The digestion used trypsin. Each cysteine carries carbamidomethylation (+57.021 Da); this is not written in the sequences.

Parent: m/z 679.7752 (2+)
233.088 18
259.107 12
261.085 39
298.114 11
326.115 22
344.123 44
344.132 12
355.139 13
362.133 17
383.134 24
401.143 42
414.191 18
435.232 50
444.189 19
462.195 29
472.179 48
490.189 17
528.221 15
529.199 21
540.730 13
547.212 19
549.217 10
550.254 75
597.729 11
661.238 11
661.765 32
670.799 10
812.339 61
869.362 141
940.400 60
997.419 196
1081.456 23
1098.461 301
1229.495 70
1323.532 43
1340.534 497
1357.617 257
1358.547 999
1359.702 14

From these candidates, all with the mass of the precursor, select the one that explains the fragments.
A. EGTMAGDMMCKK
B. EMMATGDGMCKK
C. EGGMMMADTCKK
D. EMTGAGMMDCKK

D, that is, EMTGAGMMDCKK.

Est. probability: 99%
Ions assigned: 233.088 a2 | 261.085 b2 | 344.123 b3-H2O | 362.133 b3 | 401.143 b4-H2O | 435.232 y3 | 462.195 y8-NH3 2+ | 472.179 b5-H2O | 490.189 b5 | 529.199 b6-H2O | 540.730 y10-H2O 2+ | 547.212 b6 | 550.254 y4 | 597.729 b11-H2O 2+ | 812.339 y6 | 869.362 y7 | 940.400 y8 | 997.419 y9 | 1081.456 y10-NH3 | 1098.461 y10 | 1229.495 y11 | 1358.547 precursor